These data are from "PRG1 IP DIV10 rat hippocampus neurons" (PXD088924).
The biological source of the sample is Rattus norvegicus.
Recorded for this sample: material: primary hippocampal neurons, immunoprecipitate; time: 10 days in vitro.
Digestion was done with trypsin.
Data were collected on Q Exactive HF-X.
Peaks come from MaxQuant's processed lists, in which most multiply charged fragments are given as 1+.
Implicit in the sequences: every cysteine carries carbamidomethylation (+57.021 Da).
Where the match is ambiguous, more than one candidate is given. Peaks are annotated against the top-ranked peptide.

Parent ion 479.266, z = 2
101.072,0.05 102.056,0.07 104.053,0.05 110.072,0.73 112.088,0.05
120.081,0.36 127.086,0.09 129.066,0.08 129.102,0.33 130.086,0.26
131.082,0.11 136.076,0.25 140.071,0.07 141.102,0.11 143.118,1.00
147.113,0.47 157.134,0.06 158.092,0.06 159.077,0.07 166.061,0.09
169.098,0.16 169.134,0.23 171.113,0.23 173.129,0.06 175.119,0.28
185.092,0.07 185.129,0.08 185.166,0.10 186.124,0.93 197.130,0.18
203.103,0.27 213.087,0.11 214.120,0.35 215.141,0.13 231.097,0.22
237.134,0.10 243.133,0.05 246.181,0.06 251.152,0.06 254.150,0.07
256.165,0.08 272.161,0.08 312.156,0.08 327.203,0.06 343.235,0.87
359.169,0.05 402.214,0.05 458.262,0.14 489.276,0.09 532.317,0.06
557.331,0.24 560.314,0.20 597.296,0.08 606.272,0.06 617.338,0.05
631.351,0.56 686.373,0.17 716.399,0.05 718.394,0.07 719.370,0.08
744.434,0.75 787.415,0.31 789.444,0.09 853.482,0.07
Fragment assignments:
- 102.056: imm E
- 129.102: y1-H2O
- 130.086: y1-NH3
- 143.118: a2
- 147.113: y1
- 171.113: b2
- 246.181: y2
- 254.150: b3-H2O
- 272.161: b3
- 312.156: int(VDP)
- 343.235: y3
- 458.262: y4
- 557.331: y5
- 686.373: y6
- 787.415: y7
Candidates, best first:
- GLTEVDPVK (very strong)
Modifications: none
Molecular formula: C42H72N10O15
Intensity explained: 35%
Bond coverage: 7 of 8
Order not fixed by the main ion series: G1-L2